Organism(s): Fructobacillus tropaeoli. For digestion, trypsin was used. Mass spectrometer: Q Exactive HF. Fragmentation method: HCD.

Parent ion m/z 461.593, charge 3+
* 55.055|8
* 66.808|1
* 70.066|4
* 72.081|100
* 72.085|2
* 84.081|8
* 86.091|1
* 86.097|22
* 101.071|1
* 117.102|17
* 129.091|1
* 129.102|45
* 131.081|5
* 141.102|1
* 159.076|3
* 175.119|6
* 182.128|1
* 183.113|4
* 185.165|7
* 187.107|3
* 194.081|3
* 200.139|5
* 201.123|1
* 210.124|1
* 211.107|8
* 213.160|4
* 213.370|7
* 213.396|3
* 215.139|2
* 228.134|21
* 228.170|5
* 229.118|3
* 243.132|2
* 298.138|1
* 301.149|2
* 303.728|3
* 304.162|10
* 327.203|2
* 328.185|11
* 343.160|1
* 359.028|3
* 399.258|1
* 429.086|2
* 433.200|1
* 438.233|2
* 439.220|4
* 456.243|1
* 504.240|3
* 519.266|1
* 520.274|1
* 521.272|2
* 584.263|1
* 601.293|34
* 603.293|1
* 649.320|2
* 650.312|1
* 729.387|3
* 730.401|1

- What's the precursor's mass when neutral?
  Evaluating 3 × (m/z − 1.00728) gives 1381.757 Da.

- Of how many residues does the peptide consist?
  12 residues.

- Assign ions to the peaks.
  [(175.119, "y1"), (304.162, "y2"), (433.200, "y3"), (504.240, "y4"), (601.293, "y5"), (301.149, "y5++"), (729.387, "y6"), (228.134, "b2"), (327.203, "b3"), (584.263, "y5-NH3"), (520.274, "y9-NH3++"), (210.124, "b2-H2O"), (211.107, "b2-NH3"), (200.139, "a2"), (185.165, "VL-CO internal"), (201.123, "LD-CO internal"), (213.160, "VL internal"), (228.170, "VK internal"), (229.118, "LD internal"), (298.138, "PAE internal"), (328.185, "VLD internal"), (456.243, "QVLD internal"), (70.066, "imm P"), (72.081, "imm V"), (84.081, "imm K-NH3"), (86.097, "imm L/I"), (101.071, "imm Q")]

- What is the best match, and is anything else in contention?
  VQVLDVKPAEER - 99%

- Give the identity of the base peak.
  Assignment for m/z 72.081: imm V, i.e. the immonium ion of valine.

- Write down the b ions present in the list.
  b2 and b3.

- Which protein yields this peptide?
  Ribosomal protein S1 (RpsA) (R53137_KAKDMLNK_00085, A0ABN9YIH6), residues 334 to 345; it is shared, with other genes numbering 1.

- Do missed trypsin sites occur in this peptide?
  No site was missed.